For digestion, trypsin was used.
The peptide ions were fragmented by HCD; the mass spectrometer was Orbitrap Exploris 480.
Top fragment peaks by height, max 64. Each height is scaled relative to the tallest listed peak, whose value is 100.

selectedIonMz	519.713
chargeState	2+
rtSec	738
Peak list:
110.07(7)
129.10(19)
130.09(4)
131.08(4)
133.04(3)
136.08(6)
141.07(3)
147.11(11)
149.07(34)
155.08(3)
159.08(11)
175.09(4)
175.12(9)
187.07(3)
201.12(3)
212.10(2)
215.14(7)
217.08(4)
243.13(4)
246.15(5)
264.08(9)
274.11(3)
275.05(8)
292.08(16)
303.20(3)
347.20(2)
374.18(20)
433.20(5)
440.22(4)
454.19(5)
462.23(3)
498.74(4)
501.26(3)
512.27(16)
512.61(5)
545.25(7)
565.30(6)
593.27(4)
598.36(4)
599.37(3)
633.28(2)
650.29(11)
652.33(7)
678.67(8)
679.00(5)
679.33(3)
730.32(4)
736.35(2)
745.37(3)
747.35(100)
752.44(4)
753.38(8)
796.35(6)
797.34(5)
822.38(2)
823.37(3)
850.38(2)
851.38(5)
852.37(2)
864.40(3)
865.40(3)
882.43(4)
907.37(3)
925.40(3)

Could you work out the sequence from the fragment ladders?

The precursor appears at m/z 519.713 with charge 2+; its neutral mass is 1037.411 Da.

From the C-terminus, the y series, with water plus one proton (19.018) as its origin:
y1 175.12: +156.10 = R
y2 246.15: +71.03 = A
y4 462.23: +216.08 = a gap that may be D + T, or E + S (this step gives no order)
y5 593.27: +131.04 = M
y6 650.29: +57.02 = G
y7 747.35: +97.06 = P
y8 907.37: +160.02 = C(+57.02)
From the last y ion up to MH+: 131.05 = M

These steps get as far as MC[Carbamidomethyl]PGM{216.08}AR, leaving the gaps open.

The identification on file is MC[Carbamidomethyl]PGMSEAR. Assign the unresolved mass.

216.08: SE, 216.075 by calculation
The peptide's calculated mass is 1037.409 Da.

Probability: 0.99
Ions assigned:
mz,ion
175.12,y1 +R
246.15,y2 +A
462.23,y4 +SE
593.27,y5 +M
650.29,y6 +G
747.35,y7 +P
374.18,y7^2
907.37,y8 +C[Carbamidomethyl]
454.19,y8^2
292.08,b2 +MC[Carbamidomethyl]
730.32,y7-NH3
264.08,a2
133.04,imm C(cam)